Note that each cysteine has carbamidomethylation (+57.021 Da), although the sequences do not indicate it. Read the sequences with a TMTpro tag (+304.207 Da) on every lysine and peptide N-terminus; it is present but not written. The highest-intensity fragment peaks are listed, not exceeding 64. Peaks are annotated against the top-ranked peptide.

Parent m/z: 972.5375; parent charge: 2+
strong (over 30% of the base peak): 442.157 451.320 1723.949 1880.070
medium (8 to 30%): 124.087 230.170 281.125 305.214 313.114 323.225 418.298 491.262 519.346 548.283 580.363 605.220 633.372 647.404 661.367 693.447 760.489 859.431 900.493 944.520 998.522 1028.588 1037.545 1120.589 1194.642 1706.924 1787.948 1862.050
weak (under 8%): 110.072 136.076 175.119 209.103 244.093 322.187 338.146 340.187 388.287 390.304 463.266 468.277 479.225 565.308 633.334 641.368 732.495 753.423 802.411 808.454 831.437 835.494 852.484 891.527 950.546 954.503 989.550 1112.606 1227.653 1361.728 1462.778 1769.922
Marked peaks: imm(H) = 110.07, imm(Y) = 136.08, cleaved tag = 305.21, a1 = 390.30, b1 = 418.30, y1 = 451.32, b2 = 519.35, b4 = 647.40, a5 = 732.50, y4 = 753.42, b5 = 760.49, b6 = 891.53, b7 = 1028.59
Possible identities: {"LTGAIMHYGNMK": "50%", "LTGAIM[Oxidation]HFGNMK": "35%"}
Observed mass: 1943.060 Da

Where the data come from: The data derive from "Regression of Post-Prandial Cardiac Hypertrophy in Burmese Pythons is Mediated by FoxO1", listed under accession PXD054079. The sample was obtained from Python bivittatus. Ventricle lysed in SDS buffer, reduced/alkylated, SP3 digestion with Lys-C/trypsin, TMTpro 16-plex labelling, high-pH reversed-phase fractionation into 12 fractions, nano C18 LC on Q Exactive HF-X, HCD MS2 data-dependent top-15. The sample: material: heart ventricle tissue; mixed: pooled feeding timepoints (TMT multiplex). The peptides result from digestion with trypsin. The peptides were measured on Q Exactive HF-X. Charge deconvolution was applied to those fragments whose charge was readable.